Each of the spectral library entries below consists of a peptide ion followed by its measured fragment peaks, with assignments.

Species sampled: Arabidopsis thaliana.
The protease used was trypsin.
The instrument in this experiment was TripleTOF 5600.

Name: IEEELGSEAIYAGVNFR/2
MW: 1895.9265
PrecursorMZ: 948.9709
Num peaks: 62
181.062 18
215.133 18
231.092 18
243.134 18 b2
259.092 26 internal-EE
305.149 26
322.186 26 y2
372.177 56 b3
436.228 79 y3
455.204 18
458.235 18
483.205 18 b4-H2O
501.218 53 b4
506.267 18
535.297 18 y4
586.303 26
592.322 219 y5
614.305 44 b5
638.235 18
663.359 123 y6
664.378 44
717.393 24
740.344 26 b7-H2O
788.711 26
794.367 35
800.034 35
826.421 261 y7
827.435 44
829.408 26
845.328 26
869.373 26 b8-H2O
887.387 62 b8
939.494 160 y8
940.469 71 parent-NH3++
958.440 61 b9
1005.456 18
1010.536 150 y9
1053.511 70 b10-H2O
1071.527 158 b10
1102.481 18
1117.548 18
1121.509 26
1139.593 79 y10
1216.568 18 b11-H2O
1226.614 96 y11
1227.560 18
1234.572 53 b11
1283.630 246 y12
1287.617 18 b12-H2O
1290.654 18
1305.638 61 b12
1362.648 19 b13
1396.729 96 y13
1461.687 36 b14
1461.759 18
1462.718 35
1525.754 35 y14
1526.793 26
1575.736 18 b15
1654.815 44 y15
1710.701 26
1896.934 999 parent
P(correct): 99%